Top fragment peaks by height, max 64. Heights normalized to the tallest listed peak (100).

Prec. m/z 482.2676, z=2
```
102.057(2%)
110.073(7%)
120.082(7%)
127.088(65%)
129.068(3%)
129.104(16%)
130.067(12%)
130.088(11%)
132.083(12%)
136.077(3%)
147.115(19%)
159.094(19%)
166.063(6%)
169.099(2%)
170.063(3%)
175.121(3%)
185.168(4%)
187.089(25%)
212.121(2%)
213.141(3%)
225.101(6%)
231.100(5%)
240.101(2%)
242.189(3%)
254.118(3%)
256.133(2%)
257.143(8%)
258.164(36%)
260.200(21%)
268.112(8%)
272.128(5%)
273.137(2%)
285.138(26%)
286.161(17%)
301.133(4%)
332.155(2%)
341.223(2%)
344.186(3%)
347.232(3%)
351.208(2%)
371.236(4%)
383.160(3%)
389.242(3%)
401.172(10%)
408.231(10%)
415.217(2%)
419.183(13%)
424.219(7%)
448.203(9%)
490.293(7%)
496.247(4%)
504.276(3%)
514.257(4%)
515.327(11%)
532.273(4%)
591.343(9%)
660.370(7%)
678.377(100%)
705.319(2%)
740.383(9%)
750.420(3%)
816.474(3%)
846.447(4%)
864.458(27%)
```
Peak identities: y1 +K at 147.115, y2 +L at 260.200, y3 +E at 389.242, y4 +T at 490.293, y5 +T at 591.343, y6 +S at 678.377, y7 +W at 864.458, b2 +VW at 286.161, y1-H2O at 129.104, y1-NH3 at 130.088, y2-H2O at 242.189, y3-H2O at 371.236, y6-H2O at 660.370, y7-H2O at 846.447, y7-NH3++ at 424.219, a2 at 258.164, int(TE) at 231.100, int(TEL) at 344.186, int(STTE) at 419.183, immonium E at 102.057, immonium W at 159.094
Call: VWSTTELK [0.99]
Modified residues: none
Chemical formula: C44H70N10O14
Calculated monoisotopic mass: 962.5073 Da
Precursor error: +13.8 ppm
Intensity explained: 52%
Backbone bonds with an ion: 7 of 7
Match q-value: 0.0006
Protein: cysteine-S-conjugate beta-lyase (RAK27_00025, A0AAW9JKG3)
Location: 178-185
Neutral mass: 962.521 Da
Residues whose order the peaks leave open: none

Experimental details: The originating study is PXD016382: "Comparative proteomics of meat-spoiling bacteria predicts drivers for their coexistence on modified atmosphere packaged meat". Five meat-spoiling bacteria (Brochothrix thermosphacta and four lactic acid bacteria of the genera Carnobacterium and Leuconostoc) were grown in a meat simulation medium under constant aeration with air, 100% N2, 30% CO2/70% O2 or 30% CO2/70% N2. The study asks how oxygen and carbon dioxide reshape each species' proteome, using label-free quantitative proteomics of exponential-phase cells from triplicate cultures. Sample conditions: material: bacterial cells; medium: meat simulation medium; time: exponential growth phase. Cleavage enzyme: trypsin. Acquisition: HCD on Q Exactive HF-X.